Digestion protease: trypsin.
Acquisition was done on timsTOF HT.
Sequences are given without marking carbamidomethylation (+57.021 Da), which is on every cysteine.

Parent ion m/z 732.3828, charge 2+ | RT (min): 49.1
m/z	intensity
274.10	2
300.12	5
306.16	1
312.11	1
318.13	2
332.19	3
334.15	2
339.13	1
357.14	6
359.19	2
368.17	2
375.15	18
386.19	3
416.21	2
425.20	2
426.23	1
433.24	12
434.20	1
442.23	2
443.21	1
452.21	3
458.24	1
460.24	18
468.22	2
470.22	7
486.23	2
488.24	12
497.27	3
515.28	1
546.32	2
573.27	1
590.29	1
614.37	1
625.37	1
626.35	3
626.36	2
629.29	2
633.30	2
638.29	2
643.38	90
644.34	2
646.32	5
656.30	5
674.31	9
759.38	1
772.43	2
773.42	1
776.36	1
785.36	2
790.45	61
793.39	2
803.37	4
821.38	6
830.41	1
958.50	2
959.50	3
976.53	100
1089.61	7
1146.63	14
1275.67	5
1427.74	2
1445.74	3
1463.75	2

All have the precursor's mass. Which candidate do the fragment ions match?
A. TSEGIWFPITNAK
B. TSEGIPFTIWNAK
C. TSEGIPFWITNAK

It's A: TSEGIWFPITNAK. Matched b and y ions by option: 14 for A, 8 for B and 10 for C.

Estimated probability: 99%
Peaks accounted for: {"274.10": "int(SEG)", "300.12": "b3-H2O", "306.16": "int(WF-CO)", "318.13": "b3", "332.19": "y3", "334.15": "int(WF)", "357.14": "b4-H2O", "375.15": "b4", "416.21": "y4-NH3", "426.23": "int(PITN)", "433.24": "y4", "460.24": "a5", "470.22": "b5-H2O", "486.23": "int(EGIW)", "488.24": "b5", "497.27": "int(PITNA)", "546.32": "y5", "625.37": "y6-H2O", "626.35": "y6-NH3", "643.38": "y6", "646.32": "a6", "656.30": "b6-H2O", "674.31": "b6", "772.43": "y7-H2O", "773.42": "y7-NH3", "790.45": "y7", "793.39": "a7", "803.37": "b7-H2O", "821.38": "b7", "959.50": "y8-NH3", "976.53": "y8", "1089.61": "y9", "1146.63": "y10", "1275.67": "y11", "1463.75": "precursor"}